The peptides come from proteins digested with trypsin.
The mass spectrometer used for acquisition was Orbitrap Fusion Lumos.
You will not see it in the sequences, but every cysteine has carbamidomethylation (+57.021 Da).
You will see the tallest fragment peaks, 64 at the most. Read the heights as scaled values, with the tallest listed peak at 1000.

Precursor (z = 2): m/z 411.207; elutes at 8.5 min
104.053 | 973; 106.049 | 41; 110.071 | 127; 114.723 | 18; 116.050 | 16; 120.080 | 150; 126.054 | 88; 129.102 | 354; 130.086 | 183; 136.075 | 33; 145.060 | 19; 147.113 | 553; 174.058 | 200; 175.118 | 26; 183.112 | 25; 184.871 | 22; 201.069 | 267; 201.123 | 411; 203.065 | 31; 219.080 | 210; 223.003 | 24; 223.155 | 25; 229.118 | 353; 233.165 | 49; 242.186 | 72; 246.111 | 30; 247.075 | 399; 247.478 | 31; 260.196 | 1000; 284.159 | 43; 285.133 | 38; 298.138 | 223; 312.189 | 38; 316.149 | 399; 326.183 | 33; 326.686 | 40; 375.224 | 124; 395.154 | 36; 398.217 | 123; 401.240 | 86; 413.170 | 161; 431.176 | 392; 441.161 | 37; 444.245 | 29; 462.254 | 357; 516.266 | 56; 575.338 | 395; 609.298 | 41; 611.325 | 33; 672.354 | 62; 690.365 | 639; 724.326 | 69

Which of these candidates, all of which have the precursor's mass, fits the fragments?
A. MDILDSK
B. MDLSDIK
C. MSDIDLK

The answer is B.

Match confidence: very high
Peak labels: y1 147.113 | y2 260.196 | y3 375.224 | y4 462.254 | y5 575.338 | y6 690.365 | b2 247.075 | y1-18 129.102 | y1-17 130.086 | y2-18 242.186 | y4-18 444.245 | y6-18 672.354 | a2 219.080 | internal LS-18 183.112 | internal LS 201.123 | internal SD 203.065 | internal DL 229.118 | internal DLS-18 298.138 | internal DLS 316.149 | internal DLSD 431.176 | imm M 104.053